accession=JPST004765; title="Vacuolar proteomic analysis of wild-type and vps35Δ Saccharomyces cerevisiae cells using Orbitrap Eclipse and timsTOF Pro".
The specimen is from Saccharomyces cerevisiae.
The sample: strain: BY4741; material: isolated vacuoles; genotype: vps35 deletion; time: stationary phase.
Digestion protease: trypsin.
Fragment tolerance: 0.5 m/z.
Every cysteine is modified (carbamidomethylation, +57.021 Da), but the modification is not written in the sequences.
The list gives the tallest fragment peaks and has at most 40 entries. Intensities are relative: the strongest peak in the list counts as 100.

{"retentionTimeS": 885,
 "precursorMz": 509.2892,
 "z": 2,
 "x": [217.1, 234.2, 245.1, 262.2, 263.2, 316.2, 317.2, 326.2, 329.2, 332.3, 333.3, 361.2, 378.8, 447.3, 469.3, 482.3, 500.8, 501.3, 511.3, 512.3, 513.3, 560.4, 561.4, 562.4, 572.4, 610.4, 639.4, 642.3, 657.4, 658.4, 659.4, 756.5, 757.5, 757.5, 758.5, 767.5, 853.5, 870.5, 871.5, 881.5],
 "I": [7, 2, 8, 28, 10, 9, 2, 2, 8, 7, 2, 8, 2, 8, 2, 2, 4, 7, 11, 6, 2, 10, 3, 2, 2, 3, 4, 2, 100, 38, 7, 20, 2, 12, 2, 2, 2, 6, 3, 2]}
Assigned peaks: y(6) at 657.4, y(6) 13C at 658.4, b(2) at 262.2, y(7) at 756.5, y(5) at 560.4, b(2)-NH3 at 245.1, b(3) at 361.2, y(6)^2+ at 329.2, y(4) at 447.3, y(3) at 332.3, y(8) at 870.5, y(6)-H2O at 639.4, y(5) 13C at 561.4, b(8) at 871.5, a(2) at 234.2, y(7)^2+ at 378.8, y(7) 13C at 757.5
Peptide matches:
1. FNVPLDGKK	99%
Modifications: none
Formula: C47H76N12O13
Backbone bonds with an ion: 7 of 8
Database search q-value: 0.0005
From protein: Phosphoglycerate kinase (PGK1, P00560)
Location: 25-33
Taxon: Saccharomyces cerevisiae
Measured neutral mass: 1016.564 Da
Specificity: one end was not made by the enzyme